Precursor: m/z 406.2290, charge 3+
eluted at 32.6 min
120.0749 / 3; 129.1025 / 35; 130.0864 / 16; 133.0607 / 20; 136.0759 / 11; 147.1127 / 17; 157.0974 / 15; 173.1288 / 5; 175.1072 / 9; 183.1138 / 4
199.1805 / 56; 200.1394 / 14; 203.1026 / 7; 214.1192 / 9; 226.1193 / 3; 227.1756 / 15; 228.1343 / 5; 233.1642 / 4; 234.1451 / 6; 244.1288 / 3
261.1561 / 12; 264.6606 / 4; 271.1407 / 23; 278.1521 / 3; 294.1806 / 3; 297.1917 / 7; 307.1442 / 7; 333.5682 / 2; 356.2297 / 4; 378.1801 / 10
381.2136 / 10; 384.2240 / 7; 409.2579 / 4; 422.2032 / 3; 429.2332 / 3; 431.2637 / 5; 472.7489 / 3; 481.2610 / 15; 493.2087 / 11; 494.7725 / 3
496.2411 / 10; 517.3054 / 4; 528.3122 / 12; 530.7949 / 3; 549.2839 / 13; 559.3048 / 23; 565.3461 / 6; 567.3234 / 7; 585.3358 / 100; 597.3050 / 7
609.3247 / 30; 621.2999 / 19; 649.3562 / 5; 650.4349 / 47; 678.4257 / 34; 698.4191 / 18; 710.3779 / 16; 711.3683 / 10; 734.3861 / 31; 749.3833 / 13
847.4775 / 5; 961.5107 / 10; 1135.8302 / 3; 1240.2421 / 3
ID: VGVNIIKDAC[+57.0215]K
P(correct): 99%
Modified residues: carbamidomethylation on C10
Chemical formula: C52H93N15O16S
Theoretical neutral mass: 1215.6645 Da
Matched intensity: 31%
Bonds covered: 10 of 10
From protein: Heat shock protein 60 (PF3D7_1015600, Q8IJN9)
Residues: 468-478
Neutral mass: 1215.665 Da
Stretches of unproven order: none
Annotation: 129.1025 (a2); 130.0864 (y1-NH3); 147.1127 (y1); 157.0974 (b2); 271.1407 (internal GVN); 307.1442 (y2); 378.1801 (y3); 384.2240 (internal GVNI); 472.7489 (y8-NH3^2); 481.2610 (y8^2); 493.2087 (y4); 530.7949 (y9^2); 559.3048 (y10^2); 621.2999 (y5); 734.3861 (y6); 847.4775 (y7); 961.5107 (y8)

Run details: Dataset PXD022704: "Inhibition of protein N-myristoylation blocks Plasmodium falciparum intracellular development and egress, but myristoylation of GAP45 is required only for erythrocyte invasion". The sample was taken from Plasmodium falciparum 3D7. Sample details: strain: 3D7; material: schizont-stage parasites (saponin-lysed infected erythrocytes); treatment: vehicle (DMSO); time: 11 hours labelling, 34 to 45 hours post-invasion; medium: RPMI 1640 with Albumax II; extract: YnMyr-labelled proteins, neutravidin enriched. The protein sample was treated with trypsin for digestion. Spectrometer: Q Exactive.